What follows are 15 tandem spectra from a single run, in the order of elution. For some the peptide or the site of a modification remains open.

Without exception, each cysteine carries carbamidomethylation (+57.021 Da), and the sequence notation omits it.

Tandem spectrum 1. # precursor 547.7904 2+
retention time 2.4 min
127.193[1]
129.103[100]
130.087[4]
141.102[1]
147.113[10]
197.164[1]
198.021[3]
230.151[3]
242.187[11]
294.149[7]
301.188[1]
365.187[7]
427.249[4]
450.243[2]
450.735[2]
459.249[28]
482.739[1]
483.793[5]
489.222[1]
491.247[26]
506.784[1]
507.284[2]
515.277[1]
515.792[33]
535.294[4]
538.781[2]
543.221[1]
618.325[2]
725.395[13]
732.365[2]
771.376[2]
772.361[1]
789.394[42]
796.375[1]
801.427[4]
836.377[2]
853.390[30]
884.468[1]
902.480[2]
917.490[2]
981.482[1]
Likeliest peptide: IKGNM[+15.9949]GLAM[+15.9949]K - high
Calculated monoisotopic mass: 1093.5624 Da
Cleavages seen: 7 of 9
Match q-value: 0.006
Protein's organism: Stylophora pistillata
Annotated peaks: 147.113 y1, 294.149 y2, 365.187 y3, 535.294 y5, 796.375 y7, 853.390 y8, 981.482 y9, 491.247 y9^2+, 242.187 b2, 801.427 b8, 129.103 y1-H2O, 130.087 y1-NH3, 230.151 y2-CH4SO, 301.188 y3-CH4SO, 618.325 y6-CH4SO, 789.394 y8-CH4SO, 836.377 y8-NH3, 917.490 y9-CH4SO, 459.249 y9-CH4SO^2+, 482.739 y9-NH3^2+, 884.468 b9-CH4SO, 515.792 prec-CH4SO^2+, 538.781 prec-H2O^2+

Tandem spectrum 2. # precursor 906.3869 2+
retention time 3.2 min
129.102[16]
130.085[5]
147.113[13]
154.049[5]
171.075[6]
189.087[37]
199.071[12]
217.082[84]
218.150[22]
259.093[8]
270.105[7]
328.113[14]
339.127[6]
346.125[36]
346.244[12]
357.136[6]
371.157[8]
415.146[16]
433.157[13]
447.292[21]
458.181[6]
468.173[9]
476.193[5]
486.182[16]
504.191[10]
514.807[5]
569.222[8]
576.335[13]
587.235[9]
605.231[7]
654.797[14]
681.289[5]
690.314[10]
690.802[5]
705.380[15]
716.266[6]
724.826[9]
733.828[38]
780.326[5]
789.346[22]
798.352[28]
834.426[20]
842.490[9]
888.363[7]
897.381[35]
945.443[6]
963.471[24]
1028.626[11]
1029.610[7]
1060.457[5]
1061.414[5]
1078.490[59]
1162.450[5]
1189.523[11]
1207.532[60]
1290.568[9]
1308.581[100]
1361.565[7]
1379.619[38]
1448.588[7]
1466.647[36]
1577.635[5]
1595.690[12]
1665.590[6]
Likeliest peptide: unknown

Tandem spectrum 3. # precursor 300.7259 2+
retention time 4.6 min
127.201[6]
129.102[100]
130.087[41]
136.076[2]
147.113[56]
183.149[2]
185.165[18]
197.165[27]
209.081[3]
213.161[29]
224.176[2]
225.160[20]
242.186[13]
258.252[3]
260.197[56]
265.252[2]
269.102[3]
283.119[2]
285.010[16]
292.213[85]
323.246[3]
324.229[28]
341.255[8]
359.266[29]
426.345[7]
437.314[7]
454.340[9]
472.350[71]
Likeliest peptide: no reliable match

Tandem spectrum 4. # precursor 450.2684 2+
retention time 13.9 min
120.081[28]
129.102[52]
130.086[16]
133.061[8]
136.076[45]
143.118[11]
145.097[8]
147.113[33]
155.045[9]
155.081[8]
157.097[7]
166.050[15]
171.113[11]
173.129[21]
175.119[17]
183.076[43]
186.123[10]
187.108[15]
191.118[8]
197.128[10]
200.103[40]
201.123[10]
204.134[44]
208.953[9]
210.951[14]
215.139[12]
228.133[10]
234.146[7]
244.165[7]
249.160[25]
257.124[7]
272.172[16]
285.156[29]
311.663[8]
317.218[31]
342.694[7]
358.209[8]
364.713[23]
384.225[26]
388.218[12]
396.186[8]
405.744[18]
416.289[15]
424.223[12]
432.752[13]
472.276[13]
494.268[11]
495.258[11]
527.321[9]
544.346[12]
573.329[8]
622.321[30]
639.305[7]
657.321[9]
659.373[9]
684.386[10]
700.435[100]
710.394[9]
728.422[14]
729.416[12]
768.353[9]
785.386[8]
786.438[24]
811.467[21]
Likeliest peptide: AQGVQVLGK - very high
Calculated monoisotopic mass: 898.5236 Da
Cleavages seen: 7 of 8
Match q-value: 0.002
Protein's organism: Stylophora pistillata
Annotated peaks: 147.113 y1, 204.134 y2, 317.218 y3, 416.289 y4, 544.346 y5, 700.435 y7, 200.103 b2, 257.124 b3, 129.102 y1-H2O, 130.086 y1-NH3, 186.123 y2-H2O, 187.108 y2-NH3, 527.321 y5-NH3, 811.467 y8-NH3, 183.076 b2-NH3, 285.156 int QGV, 384.225 int GVQV

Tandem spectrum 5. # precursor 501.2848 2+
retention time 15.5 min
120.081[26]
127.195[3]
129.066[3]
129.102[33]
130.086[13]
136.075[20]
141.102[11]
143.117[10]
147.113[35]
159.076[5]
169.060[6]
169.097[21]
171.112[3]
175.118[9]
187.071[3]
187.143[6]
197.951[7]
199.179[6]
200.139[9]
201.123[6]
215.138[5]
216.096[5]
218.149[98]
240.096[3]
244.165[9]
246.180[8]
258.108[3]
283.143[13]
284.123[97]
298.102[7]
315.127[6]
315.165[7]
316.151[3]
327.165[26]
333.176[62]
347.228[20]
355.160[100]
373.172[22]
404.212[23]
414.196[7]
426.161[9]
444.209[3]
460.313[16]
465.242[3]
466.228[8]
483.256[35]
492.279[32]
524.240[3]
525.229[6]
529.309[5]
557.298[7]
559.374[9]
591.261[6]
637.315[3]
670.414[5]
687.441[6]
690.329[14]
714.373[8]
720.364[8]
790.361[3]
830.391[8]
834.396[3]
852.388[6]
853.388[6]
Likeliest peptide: QGEQVLTVK - very high
Calculated monoisotopic mass: 1000.5553 Da
Cleavages seen: 6 of 8
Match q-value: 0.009
Protein's organism: Stylophora pistillata
Annotated peaks: 147.113 y1, 246.180 y2, 347.228 y3, 460.313 y4, 559.374 y5, 687.441 y6, 315.127 b3, 129.102 y1-H2O, 130.086 y1-NH3, 670.414 y6-NH3, 169.060 b2-NH3, 298.102 b3-NH3, 426.161 b4-NH3, 524.240 b5-H2O, 525.229 b5-NH3, 492.279 prec-H2O^2+

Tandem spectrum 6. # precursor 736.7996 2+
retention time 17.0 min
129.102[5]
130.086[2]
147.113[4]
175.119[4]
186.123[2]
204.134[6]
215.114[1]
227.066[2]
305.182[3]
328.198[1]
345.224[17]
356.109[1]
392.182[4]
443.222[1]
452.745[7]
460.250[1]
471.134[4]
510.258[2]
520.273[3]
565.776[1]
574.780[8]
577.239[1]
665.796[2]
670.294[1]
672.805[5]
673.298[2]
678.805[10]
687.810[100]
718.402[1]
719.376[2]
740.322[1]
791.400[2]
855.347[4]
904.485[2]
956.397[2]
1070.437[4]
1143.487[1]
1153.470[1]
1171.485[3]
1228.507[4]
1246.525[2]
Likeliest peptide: none found

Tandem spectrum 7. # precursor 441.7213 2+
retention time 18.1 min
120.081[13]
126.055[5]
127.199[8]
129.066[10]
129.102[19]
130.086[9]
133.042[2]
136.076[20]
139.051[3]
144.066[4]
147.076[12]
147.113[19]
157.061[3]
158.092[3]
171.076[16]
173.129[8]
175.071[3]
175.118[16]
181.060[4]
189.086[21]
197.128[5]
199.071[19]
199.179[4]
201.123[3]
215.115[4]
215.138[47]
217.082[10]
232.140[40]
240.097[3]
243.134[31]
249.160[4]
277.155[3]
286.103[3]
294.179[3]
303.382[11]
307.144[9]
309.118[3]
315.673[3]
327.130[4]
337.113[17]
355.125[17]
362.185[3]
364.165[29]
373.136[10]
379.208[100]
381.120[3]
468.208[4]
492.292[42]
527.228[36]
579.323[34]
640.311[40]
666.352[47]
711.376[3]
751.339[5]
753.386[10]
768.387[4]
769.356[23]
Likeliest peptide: LEIYGCK - high
Calculated monoisotopic mass: 881.4317 Da
Cleavages seen: 6 of 6
Annotated peaks: 147.113 y1, 307.144 y2, 364.165 y3, 527.228 y4, 640.311 y5, 769.356 y6, 243.134 b2, 129.102 y1-H2O, 130.086 y1-NH3, 751.339 y6-H2O, 215.138 a2, 381.120 int YGC, 133.042 Imm-C(cam), 136.076 Imm-Y

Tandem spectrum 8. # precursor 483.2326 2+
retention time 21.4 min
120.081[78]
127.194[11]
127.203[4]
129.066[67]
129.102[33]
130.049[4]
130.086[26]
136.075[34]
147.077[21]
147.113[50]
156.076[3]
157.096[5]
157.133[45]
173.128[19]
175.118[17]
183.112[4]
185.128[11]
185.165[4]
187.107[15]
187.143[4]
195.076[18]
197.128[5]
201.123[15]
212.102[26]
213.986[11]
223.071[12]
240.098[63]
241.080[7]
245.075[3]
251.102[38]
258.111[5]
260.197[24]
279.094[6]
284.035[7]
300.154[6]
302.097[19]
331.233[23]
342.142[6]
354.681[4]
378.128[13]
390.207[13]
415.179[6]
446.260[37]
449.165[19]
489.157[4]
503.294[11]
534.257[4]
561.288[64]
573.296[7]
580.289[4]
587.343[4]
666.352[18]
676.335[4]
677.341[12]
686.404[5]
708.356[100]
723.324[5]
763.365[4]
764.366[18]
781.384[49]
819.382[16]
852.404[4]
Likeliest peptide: EQFDDALK - high
Calculated monoisotopic mass: 964.4502 Da
Cleavages seen: 6 of 7
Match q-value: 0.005
Protein's organism: Stylophora pistillata
Annotated peaks: 147.113 y1, 260.197 y2, 331.233 y3, 446.260 y4, 561.288 y5, 708.356 y6, 354.681 y6^2+, 258.111 b2, 129.102 y1-H2O, 130.086 y1-NH3, 819.382 y7-NH3, 240.098 b2-H2O, 241.080 b2-NH3, 157.133 int AL-CO, 185.128 int AL, 300.154 int DAL, 302.097 int DDA, 378.128 int FDD, 415.179 int DDAL, 449.165 int FDDA, 120.081 Imm-F

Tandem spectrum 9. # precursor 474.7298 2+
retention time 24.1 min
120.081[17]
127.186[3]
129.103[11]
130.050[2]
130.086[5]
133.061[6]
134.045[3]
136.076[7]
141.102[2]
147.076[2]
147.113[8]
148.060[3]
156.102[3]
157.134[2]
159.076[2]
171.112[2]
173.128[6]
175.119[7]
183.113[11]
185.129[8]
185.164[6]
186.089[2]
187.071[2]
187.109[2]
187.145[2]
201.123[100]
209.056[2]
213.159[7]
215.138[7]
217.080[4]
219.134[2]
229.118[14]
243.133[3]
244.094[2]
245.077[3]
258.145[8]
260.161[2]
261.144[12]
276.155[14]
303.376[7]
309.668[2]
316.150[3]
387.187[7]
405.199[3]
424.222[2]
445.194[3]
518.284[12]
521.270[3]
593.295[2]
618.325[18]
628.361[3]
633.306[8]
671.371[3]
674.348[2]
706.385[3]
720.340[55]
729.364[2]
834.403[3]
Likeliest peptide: DLSDLEEK - very high
Calculated monoisotopic mass: 947.4448 Da
Cleavages seen: 6 of 7
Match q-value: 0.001
Protein's organism: Stylophora pistillata
Annotated peaks: 147.113 y1, 276.155 y2, 405.199 y3, 518.284 y4, 633.306 y5, 720.340 y6, 229.118 b2, 316.150 b3, 129.103 y1-H2O, 130.086 y1-NH3, 258.145 y2-H2O, 387.187 y3-H2O, 201.123 a2, 215.138 int LE-CO, 243.133 int LE, 445.194 int SDLE

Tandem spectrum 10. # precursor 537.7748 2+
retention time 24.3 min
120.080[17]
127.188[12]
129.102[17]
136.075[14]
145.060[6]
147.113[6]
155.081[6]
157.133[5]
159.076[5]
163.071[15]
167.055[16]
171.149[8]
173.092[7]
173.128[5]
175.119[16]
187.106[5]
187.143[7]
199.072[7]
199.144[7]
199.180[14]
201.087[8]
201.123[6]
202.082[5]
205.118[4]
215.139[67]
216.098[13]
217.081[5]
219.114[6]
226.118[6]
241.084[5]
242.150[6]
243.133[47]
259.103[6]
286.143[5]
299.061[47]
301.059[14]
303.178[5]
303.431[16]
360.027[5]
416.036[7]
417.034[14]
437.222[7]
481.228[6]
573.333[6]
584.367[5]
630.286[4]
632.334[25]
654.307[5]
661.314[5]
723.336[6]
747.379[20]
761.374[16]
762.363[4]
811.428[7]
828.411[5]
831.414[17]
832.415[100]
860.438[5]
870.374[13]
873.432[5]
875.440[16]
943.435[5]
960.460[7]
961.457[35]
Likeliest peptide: IEAESELQR - high
Calculated monoisotopic mass: 1073.5353 Da
Cleavages seen: 6 of 8
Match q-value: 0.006
Protein's organism: Stylophora pistillata
Annotated peaks: 175.119 y1, 303.178 y2, 632.334 y5, 761.374 y6, 832.415 y7, 961.457 y8, 481.228 y8^2+, 243.133 b2, 215.139 a2

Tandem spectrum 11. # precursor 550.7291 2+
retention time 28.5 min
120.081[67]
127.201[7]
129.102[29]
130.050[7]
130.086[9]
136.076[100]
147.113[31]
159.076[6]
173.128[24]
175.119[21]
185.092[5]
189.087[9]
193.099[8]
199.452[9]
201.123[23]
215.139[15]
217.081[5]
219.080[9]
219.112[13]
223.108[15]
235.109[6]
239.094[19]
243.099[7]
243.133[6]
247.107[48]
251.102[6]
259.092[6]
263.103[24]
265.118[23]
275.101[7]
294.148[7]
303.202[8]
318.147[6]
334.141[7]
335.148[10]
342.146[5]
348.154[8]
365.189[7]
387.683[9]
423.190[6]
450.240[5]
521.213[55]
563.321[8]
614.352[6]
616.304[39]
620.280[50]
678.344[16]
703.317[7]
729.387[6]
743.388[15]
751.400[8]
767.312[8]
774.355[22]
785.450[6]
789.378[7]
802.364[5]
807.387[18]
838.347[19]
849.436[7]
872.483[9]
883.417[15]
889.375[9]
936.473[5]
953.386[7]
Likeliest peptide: not identified

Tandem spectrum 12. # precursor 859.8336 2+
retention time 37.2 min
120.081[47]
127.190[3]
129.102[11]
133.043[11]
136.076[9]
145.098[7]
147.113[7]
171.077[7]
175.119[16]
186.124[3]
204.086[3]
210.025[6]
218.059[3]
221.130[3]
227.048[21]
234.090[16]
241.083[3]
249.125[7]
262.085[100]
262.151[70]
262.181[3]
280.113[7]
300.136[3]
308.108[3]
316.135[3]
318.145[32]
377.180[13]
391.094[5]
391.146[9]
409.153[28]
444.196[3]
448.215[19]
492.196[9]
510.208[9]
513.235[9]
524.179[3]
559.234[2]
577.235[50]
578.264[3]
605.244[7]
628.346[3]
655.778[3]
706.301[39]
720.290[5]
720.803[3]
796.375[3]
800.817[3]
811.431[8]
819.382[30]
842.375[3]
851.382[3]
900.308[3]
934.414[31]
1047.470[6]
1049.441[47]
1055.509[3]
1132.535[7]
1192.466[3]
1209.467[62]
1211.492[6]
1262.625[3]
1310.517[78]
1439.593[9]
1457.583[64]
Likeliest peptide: no peptide assigned

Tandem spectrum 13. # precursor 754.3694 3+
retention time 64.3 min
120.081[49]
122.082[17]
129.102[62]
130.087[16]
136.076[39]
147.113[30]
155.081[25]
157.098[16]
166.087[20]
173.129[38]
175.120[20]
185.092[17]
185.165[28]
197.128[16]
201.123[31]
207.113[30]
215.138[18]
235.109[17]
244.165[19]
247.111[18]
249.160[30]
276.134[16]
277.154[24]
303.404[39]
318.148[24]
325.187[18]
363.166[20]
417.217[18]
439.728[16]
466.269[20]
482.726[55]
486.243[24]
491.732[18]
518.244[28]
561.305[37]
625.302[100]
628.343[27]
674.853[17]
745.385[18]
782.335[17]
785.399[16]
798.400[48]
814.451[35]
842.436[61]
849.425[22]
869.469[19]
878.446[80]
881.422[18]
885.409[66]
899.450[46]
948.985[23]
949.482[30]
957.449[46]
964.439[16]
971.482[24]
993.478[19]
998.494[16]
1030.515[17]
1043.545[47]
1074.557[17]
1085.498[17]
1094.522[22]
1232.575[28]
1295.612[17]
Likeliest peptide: unassigned
A peptide near this m/z would explain some peaks: VM[+15.9949]AVYDSVTAITDPGVPAYM[+15.9949]K/3 at m/z 754.03, with 147.113 y1, 247.111 b2, 318.148 b3, 417.217 b4, 625.302 y5, 782.335 b7, 878.446 y8, 1094.522 y10

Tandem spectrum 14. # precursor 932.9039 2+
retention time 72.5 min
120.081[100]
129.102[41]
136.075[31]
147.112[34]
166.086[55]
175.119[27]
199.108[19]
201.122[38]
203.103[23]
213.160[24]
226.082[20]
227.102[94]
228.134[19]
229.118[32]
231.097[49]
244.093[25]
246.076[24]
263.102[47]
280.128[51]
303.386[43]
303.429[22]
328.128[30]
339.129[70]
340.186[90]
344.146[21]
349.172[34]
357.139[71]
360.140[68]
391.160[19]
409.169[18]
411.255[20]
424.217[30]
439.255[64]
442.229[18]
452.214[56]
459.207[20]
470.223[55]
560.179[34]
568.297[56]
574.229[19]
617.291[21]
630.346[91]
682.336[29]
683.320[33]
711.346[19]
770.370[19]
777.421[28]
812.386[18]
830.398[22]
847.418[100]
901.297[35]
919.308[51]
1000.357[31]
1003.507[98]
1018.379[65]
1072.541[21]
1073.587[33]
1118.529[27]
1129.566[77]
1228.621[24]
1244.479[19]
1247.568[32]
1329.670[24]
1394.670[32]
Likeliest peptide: no confident match

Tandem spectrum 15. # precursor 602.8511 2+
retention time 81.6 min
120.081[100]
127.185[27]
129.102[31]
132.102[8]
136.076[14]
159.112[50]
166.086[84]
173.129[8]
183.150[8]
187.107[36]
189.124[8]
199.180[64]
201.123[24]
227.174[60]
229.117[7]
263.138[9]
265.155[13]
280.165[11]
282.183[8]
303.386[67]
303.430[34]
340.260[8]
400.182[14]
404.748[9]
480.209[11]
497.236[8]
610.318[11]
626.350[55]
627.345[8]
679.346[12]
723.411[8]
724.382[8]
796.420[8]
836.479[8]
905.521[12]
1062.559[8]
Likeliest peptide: unidentified

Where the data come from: Sample from Stylophora pistillata. Digestion protease: trypsin. The experiment used HCD for fragmentation.